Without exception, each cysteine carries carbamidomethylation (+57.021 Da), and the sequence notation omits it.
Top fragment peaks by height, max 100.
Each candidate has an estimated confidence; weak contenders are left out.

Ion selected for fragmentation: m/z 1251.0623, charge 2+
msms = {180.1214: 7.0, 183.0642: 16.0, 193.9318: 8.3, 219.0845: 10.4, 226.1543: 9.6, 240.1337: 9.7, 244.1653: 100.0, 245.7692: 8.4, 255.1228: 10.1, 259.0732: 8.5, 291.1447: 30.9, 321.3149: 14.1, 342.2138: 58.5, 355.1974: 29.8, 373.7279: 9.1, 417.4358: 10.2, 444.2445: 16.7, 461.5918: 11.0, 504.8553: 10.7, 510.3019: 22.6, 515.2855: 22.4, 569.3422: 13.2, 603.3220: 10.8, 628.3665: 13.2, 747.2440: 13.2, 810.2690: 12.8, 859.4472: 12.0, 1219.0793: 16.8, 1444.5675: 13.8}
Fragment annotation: {"y2-H2O+": 226.1543, "AAP internal": 240.1337, "y2+": 244.1653, "b4+": 342.2138, "y3-H2O+": 355.1974, "y4+": 444.2445, "b6+": 510.3019, "y5+": 515.2855, "y6+": 628.3665}
Putative peptide: KAAAPAPEEEM[Oxidation]DECEQALAAEPK
ID confidence: highly likely
Mods: oxidation on M11
Chemical formula: C103H165N27O41S2
Mass error: +0.1 ppm
Matched intensity: 53%
Bond coverage: 6 of 22
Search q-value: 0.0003
Protein match: Elongation factor 1-gamma (EEF1G, P26641)
Precursor neutral mass: 2500.110 Da
Stretches of unproven order: K1-A4, P5-A6, P7-A17, A20-E21, P22-K23

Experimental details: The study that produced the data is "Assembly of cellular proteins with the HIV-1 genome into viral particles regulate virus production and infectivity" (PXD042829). The sample was taken from Homo sapiens. The sample: strain: SupT1; material: Flag immunoprecipitate from cell lysate. The protease used was trypsin. The spectra were recorded on Q Exactive. These are deconvoluted peaks, so an ion of higher charge, the precursor included, can appear at its 1+ m/z.